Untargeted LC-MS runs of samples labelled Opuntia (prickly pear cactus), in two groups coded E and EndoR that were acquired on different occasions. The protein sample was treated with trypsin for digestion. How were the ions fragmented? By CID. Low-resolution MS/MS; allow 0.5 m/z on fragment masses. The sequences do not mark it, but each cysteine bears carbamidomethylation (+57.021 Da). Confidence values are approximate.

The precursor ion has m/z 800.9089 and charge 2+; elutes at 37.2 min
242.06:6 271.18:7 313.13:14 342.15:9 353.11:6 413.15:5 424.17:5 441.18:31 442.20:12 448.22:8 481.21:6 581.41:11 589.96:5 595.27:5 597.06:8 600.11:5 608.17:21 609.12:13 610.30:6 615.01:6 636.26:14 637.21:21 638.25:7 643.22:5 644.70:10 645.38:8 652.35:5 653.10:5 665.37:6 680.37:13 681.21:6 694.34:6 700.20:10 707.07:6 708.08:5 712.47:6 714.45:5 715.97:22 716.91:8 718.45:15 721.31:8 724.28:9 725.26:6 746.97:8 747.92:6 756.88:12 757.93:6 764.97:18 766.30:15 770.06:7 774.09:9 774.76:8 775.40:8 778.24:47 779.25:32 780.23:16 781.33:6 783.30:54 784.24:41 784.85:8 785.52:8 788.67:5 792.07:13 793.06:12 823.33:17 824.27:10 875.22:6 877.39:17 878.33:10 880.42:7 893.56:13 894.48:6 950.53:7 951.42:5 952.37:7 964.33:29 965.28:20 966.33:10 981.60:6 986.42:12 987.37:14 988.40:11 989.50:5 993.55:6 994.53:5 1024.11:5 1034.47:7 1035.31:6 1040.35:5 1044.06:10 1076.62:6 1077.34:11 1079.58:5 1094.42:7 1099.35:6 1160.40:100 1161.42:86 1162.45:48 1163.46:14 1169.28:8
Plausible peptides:
- AVAAQPVSVGICGSER	99%
PTMs: only the fixed ones
Theoretical neutral mass: 1599.8039 Da
Precursor mass error: -0.4 ppm
Bonds covered: 10 of 15
What each peak is:
1160.40  y11
1161.42  y11 iso1
778.24  y7
441.18  b5
964.33  y9
715.97  y14++
637.21  b7
608.17  y5
965.28  y9 iso1
823.33  b9
877.39  y8
313.13  b4
680.37  y13++
792.07  prec-H2O++
442.20  b5 iso1
878.33  y8 iso1
824.27  b9 iso1
644.70  y12++
724.28  b8
721.31  y6
448.22  y4
638.25  b7 iso1
880.42  b10
993.55  b11
242.06  b3
725.26  b8 iso1
413.15  a5
424.17  b5-NH3